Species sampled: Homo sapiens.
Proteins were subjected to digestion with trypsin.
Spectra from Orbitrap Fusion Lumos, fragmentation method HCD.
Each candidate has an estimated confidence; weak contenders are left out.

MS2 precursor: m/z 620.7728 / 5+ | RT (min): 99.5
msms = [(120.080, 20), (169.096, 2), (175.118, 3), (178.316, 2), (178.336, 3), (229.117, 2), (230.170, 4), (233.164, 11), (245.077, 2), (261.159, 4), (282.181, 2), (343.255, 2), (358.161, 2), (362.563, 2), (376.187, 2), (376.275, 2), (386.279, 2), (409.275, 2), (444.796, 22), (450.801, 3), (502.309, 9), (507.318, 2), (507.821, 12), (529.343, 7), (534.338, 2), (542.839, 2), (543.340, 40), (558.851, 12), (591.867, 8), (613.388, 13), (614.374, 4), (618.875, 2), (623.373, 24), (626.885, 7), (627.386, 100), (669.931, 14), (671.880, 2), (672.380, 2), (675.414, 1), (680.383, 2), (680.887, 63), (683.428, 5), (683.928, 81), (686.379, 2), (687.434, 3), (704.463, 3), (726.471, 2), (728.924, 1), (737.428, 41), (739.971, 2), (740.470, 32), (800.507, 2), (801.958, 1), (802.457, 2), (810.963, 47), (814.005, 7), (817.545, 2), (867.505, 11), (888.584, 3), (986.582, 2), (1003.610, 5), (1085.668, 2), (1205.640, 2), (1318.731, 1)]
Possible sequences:
* (tmt)-LAK(tmt)ENAPAIIFIDEIDAIATK(tmt)R (99%)
Modifications: a TMT 6/10/11-plex tag on the N-terminus, a TMT 6/10/11-plex tag on K3 and a TMT 6/10/11-plex tag on K21; Calculated monoisotopic mass: 3098.8312 Da; Error: -1.2 ppm; Share of listed intensity explained: 89%; Bond coverage: 18 of 21; Protein match: 26S proteasome regulatory subunit 6B (PSMC4, P43686); Position in protein: 253-274; Organism: Homo sapiens; Observed mass: 3098.828 Da; Order not fixed by the main ion series: A2-K3, A19-K21
Peak annotations:
120.08 imm(F)
169.10 int(AP)
175.12 y1
229.12 int(ID)
230.17 cleaved tag
233.16 int(IF-CO)
245.08 int(DE)
261.16 int(IF)
282.18 int(PAI)
343.26 b1
358.16 int(IDE)
376.19 int(FID)
386.28 b3++
409.28 y5++
444.80 y6++
450.80 b4++
502.31 y7++
507.82 b5++
534.34 b6-H2O++
543.34 b6++
558.85 y8++
591.87 b7++
618.88 b8-NH3++
623.37 y9++
627.39 b8++
671.88 y10-H2O++
672.38 y10-NH3++
675.41 b9-NH3++
680.89 y10++
683.93 b9++
687.43 y4-NH3
704.46 y4
737.43 y11++
740.47 b10++
801.96 y12-H2O++
802.46 y12-NH3++
810.96 y12++
814.01 b11++
817.55 y5
867.51 y13++
888.58 y6
986.58 y7-NH3
1003.61 y7
1085.67 b6